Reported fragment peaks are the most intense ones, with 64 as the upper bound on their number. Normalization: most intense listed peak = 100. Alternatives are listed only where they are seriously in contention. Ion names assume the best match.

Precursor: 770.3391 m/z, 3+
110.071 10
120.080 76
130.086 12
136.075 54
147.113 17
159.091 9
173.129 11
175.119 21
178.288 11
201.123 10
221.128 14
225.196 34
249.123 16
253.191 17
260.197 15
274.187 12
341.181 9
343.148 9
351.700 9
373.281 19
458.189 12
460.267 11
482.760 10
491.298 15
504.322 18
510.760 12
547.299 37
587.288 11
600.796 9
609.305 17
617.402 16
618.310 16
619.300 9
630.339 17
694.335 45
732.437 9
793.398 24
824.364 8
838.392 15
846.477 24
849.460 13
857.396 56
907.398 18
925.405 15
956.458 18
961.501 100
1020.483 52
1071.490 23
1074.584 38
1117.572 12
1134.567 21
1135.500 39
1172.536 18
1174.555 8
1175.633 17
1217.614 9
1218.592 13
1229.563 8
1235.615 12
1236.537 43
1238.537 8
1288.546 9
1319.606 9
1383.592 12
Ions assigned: 120.080 imm. F, 136.075 imm. Y, 159.091 imm. W, 173.129 a2, 175.119 y1, 201.123 b2, 274.187 y2, 343.148 b3-H2O, 460.267 y3, 547.299 y4, 630.339 y5-CH4SO, 694.335 y5, 793.398 y6-CH4SO, 824.364 b8, 857.396 y6, 907.398 b9-H2O, 925.405 b9, 956.458 y7-CH4SO, 1071.490 y8-CH4SO, 1135.500 y8, 1172.536 y9-CH4SO, 1236.537 y9, 1288.546 b12, 1319.606 y10-CH4SO, 1383.592 y10
Peptide call: LSC[Carbamidomethyl]ATSGFTFTDYYM[Oxidation]SWVR selected as M+1 0.99
PTMs: carbamidomethylation on C3 and oxidation on M15
Molecular formula: C104H146N24O32S2
Calculated mass: 2306.9976 Da
Explained intensity: 47%
Backbone bonds with an ion: 12 of 18
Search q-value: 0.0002
Order not fixed by the main ion series: L1-S2, C3-F8

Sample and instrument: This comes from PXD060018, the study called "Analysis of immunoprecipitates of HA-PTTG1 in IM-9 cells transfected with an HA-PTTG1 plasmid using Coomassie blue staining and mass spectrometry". Species sampled: Homo sapiens. Anti-HA immunoprecipitation from IM-9 cells transfected with HA-PTTG1; SDS-PAGE, Coomassie-stained bands excised, alkylated, trypsin-digested; nano-LC-MS/MS on LTQ Orbitrap with 1100 HPLC. Sample details: strain: IM-9; material: cells; genotype: overexpression of HA-PTTG1; treatment: anti-HA immunoprecipitation (bait HA-PTTG1); extract: anti-HA agarose immunoprecipitate, SDS-PAGE gel bands. Protease: trypsin. These are HCD spectra acquired on LTQ Orbitrap.